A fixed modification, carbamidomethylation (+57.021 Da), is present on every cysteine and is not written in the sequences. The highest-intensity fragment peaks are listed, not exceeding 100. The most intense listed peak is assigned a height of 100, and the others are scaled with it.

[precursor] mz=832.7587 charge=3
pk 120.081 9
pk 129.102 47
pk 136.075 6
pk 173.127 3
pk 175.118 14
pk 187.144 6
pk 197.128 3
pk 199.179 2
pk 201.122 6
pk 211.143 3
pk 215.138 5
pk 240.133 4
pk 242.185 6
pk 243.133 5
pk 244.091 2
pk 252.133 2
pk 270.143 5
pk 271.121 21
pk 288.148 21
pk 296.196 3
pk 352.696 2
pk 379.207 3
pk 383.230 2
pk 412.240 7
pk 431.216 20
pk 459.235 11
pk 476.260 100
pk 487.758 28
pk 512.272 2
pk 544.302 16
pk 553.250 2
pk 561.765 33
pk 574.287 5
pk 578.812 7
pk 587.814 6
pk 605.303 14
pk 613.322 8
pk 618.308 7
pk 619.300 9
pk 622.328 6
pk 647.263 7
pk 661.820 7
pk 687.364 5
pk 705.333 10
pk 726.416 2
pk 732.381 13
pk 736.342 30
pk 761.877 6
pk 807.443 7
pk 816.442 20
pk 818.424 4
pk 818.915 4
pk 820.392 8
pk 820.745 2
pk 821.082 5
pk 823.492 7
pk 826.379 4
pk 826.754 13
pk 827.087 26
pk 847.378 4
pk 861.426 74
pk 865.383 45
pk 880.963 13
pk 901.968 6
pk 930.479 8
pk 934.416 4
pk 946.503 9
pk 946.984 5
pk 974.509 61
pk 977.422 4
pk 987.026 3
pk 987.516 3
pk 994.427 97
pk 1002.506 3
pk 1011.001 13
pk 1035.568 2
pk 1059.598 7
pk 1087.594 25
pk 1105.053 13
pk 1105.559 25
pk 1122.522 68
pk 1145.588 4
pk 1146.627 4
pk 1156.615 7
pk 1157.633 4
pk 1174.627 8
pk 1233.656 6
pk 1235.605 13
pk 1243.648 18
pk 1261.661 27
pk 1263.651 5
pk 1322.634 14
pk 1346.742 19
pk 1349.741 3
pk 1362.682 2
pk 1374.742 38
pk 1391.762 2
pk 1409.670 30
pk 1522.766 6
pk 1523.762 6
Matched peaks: 175.118 [y1 +R] | 379.207 [y3 +GF] | 476.260 [y4 +P] | 605.303 [y5 +E] | 736.342 [y6 +M] | 865.383 [y7 +E] | 994.427 [y8 +E] | 1122.522 [y9 +K] | 561.765 [y9^2] | 1235.605 [y10 +I] | 618.308 [y10^2] | 1322.634 [y11 +S] | 661.820 [y11^2] | 1409.670 [y12 +S] | 705.333 [y12^2] | 1522.766 [y13 +I] | 761.877 [y13^2] | 818.424 [y14^2 +I] | 1105.053 [y19^2] | 288.148 [b2 +MR] | 619.300 [b5 +PSF] | 732.381 [b6 +L] | 861.426 [b7 +E] | 431.216 [b7^2] | 974.509 [b8 +I] | 487.758 [b8^2] | 1087.594 [b9 +I] | 544.302 [b9^2] | 1174.627 [b10 +S] | 587.814 [b10^2] | 1261.661 [b11 +S] | 1374.742 [b12 +I] | 816.442 [b14^2 +KE] | 880.963 [b15^2 +E] | 1011.001 [b17^2 +ME] | 459.235 [y4-NH3] | 847.378 [y7-H2O] | 553.250 [y9-NH3^2] | 930.479 [y16-H2O^2] | 271.121 [b2-NH3] | 1156.615 [b10-H2O] | 578.812 [b10-H2O^2] | 1243.648 [b11-H2O] | 622.328 [b11-H2O^2] | 807.443 [b14-H2O^2] | 1059.598 [a9] | 1146.627 [a10] | 1233.656 [a11] | 1346.742 [a12] | 826.754 [parent-H2O^3] | 827.087 [parent-NH3^3] | 173.127 [internal-IS-CO] | 201.122 [internal-IS] | 215.138 [internal-LE-CO] | 242.185 [internal-IK] | 243.133 [internal-LE] | 574.287 [internal-PSFLE] | 687.364 [internal-PSFLEI] | 120.081 [imm. F] | 1105.559 [y19^2+i] | 1523.762 [y13+i]
Ranked matches: {"MRPSFLEIISSIKEEMEPGFR": "99%"}
Error: -0.4 ppm | Share of listed intensity explained: 85% | Bonds covered: 16 of 20 | Source protein: Insulin-like growth factor 1 receptor (IGF1R, P08069) | Location: 1255-1275 | Organism: Homo sapiens | Precursor neutral mass: 2495.254 Da | Order not shown by the fragments: M1-R2, P3-F5, G19-F20

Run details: Sample from Homo sapiens. Enzyme: trypsin. These are HCD spectra.